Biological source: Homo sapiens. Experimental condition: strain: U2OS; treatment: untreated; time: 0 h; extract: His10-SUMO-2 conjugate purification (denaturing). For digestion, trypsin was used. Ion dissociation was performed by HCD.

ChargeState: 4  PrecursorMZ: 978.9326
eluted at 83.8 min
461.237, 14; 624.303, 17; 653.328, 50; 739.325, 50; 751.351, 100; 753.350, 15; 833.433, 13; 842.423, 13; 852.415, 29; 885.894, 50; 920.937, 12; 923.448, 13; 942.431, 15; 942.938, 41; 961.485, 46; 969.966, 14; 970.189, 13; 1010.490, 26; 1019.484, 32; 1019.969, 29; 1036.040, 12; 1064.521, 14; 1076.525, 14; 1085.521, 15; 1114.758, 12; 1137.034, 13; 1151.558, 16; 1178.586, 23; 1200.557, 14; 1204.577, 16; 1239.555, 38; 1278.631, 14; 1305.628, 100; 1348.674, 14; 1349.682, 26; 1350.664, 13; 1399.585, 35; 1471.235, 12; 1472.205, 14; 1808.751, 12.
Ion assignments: 461.237 = y4 | 624.303 = y5 | 739.325 = y6 | 852.415 = y7 | 923.448 = y8 | 1010.490 = y9 | 1239.555 = y11 | 1399.585 = y12 | 885.894 = b15^2 | 942.431 = b16^2 | 1200.557 = b21^2 | 1019.484 = b18-H2O^2 | 1019.969 = b18-NH3^2 | 942.938 = b16^2 M+1
Best candidate: DDKPVNC[Carbamidomethyl]HQYDGLVELATIC[Carbamidomethyl]ALC[Carbamidomethyl]NDSALDYNEAK selected as M+1
ID confidence: 85%
Mods: carbamidomethylation on C7, carbamidomethylation on C20 and carbamidomethylation on C23
Molecular formula: C164H255N45O60S3
Theoretical neutral mass: 3910.7448 Da
Bond coverage: 11 of 33
Source protein: Sarcoplasmic/endoplasmic reticulum calcium ATPase 2 (ATP2A2, P16615)
Protein's organism: Homo sapiens
Residues the ladder does not order: D1-E15, A17-A21, N24-D25, N31-K34